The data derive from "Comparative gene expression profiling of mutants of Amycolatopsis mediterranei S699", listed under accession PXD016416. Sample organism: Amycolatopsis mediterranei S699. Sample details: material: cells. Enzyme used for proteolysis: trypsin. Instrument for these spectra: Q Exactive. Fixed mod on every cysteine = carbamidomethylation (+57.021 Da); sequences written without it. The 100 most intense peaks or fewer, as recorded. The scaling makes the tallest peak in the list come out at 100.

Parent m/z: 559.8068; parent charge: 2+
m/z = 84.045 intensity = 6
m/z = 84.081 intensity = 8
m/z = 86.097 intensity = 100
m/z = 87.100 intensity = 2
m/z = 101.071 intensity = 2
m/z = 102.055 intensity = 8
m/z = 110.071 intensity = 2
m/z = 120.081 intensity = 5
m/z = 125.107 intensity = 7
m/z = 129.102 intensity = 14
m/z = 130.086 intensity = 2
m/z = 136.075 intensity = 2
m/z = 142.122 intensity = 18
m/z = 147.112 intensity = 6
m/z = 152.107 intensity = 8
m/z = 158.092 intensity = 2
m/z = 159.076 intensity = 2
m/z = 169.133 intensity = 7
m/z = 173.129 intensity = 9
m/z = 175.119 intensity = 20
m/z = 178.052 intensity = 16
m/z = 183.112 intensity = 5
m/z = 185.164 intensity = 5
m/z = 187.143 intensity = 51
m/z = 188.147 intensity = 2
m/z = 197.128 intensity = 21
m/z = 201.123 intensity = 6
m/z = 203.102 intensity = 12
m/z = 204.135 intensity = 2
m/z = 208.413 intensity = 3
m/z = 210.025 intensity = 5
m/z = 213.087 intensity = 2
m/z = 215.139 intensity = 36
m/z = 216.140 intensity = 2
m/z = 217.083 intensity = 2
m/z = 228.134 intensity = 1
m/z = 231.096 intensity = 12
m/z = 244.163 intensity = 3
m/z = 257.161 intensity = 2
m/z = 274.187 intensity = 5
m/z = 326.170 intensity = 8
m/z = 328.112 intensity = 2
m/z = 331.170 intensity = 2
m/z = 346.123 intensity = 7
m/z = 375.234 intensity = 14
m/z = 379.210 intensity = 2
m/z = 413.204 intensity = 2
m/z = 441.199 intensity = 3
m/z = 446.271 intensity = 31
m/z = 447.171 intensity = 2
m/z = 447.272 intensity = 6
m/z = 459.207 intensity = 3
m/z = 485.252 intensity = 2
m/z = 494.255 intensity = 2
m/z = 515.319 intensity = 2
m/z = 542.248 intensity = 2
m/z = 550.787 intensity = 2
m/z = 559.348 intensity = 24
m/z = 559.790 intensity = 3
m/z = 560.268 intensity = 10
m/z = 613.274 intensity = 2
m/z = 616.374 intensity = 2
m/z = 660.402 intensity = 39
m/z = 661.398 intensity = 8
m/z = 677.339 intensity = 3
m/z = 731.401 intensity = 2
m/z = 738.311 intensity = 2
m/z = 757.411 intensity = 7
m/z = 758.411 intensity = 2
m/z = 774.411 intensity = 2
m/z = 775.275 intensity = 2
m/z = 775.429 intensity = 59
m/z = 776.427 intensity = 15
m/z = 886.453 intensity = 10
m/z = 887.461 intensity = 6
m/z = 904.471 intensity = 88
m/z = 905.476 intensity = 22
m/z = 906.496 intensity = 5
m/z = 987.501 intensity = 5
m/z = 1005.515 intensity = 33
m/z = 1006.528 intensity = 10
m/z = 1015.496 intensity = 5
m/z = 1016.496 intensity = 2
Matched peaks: y1 (175.119), y2 (274.187), y3 (375.234), y4 (446.271), y6 (660.402), y7 (775.429), y8 (904.471), y9 (1005.515), b2 (215.139), b4 (459.207), y1-NH3 (158.092), y2-NH3 (257.161), y7-H2O++ (379.210), y8-H2O (886.453), y9-H2O (987.501), y9-H2O++ (494.255), b2-H2O (197.128), b3-H2O (326.170), b4-H2O (441.199), b5-H2O (542.248), a2 (187.143), internal TV-CO (173.129), internal TV-H2O (183.112), internal TV (201.123), internal TE-CO (203.102), internal TE-H2O (213.087), internal DT (217.083), internal TE (231.096), internal TED-H2O (328.112), internal TED (346.123), internal TEDT (447.171), immonium E-H2O (84.045), immonium L/I (86.097), immonium E (102.055), immonium L/I isotope (87.100), a2 isotope (188.147), b2 isotope (216.140), y4 isotope (447.272), y7 isotope (776.427), y8-H2O isotope (887.461), y8 isotope (905.476)
Suggested sequence: LTEDTLATVR, 99%
Matched intensity: 75%
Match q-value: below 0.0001
Protein: Aldo/keto reductase (RAM_26420, A0A9R0NZY6)
Protein's organism: Amycolatopsis mediterranei
Precursor neutral mass: 1117.599 Da